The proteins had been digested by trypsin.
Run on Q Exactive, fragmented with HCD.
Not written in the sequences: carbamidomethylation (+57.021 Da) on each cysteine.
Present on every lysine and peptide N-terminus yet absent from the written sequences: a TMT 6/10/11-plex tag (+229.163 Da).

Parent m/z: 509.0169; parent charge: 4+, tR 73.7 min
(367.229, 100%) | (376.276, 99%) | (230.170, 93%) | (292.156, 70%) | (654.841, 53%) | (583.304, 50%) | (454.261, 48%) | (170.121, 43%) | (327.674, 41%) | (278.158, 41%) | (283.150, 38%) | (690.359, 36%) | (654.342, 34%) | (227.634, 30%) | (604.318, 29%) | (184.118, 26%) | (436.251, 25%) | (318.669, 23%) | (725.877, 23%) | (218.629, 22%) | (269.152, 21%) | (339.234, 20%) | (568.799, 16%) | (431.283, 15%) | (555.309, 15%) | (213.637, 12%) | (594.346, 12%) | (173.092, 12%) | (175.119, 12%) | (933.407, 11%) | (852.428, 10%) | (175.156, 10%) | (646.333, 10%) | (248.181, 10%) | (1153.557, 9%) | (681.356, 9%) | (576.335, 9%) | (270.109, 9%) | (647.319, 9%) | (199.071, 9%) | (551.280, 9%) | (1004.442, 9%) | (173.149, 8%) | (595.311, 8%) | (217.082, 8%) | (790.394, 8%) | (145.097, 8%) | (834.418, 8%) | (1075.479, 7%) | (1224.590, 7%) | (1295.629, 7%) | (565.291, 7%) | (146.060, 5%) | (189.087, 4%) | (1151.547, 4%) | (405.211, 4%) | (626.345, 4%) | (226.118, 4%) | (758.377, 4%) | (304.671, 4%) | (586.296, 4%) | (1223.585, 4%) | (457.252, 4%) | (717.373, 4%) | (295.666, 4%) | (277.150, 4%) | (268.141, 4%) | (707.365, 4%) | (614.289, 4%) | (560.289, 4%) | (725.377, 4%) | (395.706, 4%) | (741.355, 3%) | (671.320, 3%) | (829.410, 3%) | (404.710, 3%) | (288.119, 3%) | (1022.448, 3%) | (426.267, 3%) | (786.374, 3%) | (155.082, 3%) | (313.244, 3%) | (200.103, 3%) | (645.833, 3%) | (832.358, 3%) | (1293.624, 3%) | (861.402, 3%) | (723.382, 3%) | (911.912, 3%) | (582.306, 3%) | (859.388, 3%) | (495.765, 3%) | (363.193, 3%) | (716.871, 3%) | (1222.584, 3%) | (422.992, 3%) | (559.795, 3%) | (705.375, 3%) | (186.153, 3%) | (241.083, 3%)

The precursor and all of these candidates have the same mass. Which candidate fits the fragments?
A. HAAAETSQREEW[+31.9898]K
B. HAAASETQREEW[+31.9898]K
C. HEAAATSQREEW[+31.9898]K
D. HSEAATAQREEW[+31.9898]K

Answer D: HSEAATAQREEW[+31.9898]K.

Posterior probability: 90%
Assigned peaks: 376.276 (y1); 594.346 (y2); 723.382 (y3); 852.428 (y4); 568.799 (y6(2+)); 604.318 (y7(2+)); 654.841 (y8(2+)); 690.359 (y9(2+)); 725.877 (y10(2+)); 790.394 (y11(2+)); 395.706 (y11(4+)); 367.229 (b1); 184.118 (b1(2+)); 454.261 (b2); 227.634 (b2(2+)); 583.304 (b3); 292.156 (b3(2+)); 654.342 (b4); 327.674 (b4(2+)); 725.377 (b5); 363.193 (b5(2+)); 576.335 (y2-H2O); 705.375 (y3-H2O); 834.418 (y4-H2O); 495.765 (y5-H2O(2+)); 559.795 (y6-H2O(2+)); 560.289 (y6-NH3(2+)); 595.311 (y7-H2O(2+)); 645.833 (y8-H2O(2+)); 646.333 (y8-NH3(2+)); 681.356 (y9-H2O(2+)); 716.871 (y10-H2O(2+)); 436.251 (b2-H2O); 218.629 (b2-H2O(2+)); 565.291 (b3-H2O); 283.150 (b3-H2O(2+)); 318.669 (b4-H2O(2+)); 707.365 (b5-H2O); 404.710 (b6-H2O(2+)); 582.306 (b9-H2O(2+)); 647.319 (b10-NH3(2+)); 339.234 (a1); 426.267 (a2); 555.309 (a3); 626.345 (a4); 145.097 (int(AT-CO)); 155.082 (int(AT-H2O)); 173.092 (int(AT)); 189.087 (int(SE-CO)); 199.071 (int(SE-H2O)); 200.103 (int(AQ)); 217.082 (int(SE)); 270.109 (int(SEA-H2O)); 288.119 (int(SEA)); 457.252 (int(TAQR)); 230.170 (intact tag); 717.373 (y10-H2O(2+) M+1)